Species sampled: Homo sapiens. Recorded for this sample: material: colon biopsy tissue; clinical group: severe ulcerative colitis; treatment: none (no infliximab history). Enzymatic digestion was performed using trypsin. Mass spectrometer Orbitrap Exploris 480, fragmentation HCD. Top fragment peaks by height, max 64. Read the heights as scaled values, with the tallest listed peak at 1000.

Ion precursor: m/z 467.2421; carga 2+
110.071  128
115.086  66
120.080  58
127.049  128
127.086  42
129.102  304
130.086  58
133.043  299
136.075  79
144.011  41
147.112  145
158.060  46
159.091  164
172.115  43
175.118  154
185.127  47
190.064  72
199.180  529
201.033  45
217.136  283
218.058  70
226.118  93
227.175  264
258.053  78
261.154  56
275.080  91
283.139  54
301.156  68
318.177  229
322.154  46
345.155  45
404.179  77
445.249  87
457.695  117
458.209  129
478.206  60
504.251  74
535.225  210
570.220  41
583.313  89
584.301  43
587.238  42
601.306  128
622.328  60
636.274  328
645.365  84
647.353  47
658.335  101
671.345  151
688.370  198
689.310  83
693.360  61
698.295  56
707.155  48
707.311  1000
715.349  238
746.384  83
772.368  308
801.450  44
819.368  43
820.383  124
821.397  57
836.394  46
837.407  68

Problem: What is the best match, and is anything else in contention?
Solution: LLATGGMDR (0.99)

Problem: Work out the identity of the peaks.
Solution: 175.118 y1, 199.180 a2, 227.175 b2, 345.155 y7-H2O 2+, 478.206 y4, 535.225 y5, 636.274 y6, 707.311 y7

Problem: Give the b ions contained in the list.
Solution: b2.

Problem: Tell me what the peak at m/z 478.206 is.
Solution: m/z 478.206 is identified as y4, representing the last 4 residues (GMDR), charge 1+.

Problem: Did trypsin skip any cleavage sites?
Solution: None present.

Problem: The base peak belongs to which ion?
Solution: The peak at m/z 707.311 belongs to y7, i.e. the last 7 residues (ATGGMDR), charge 1+.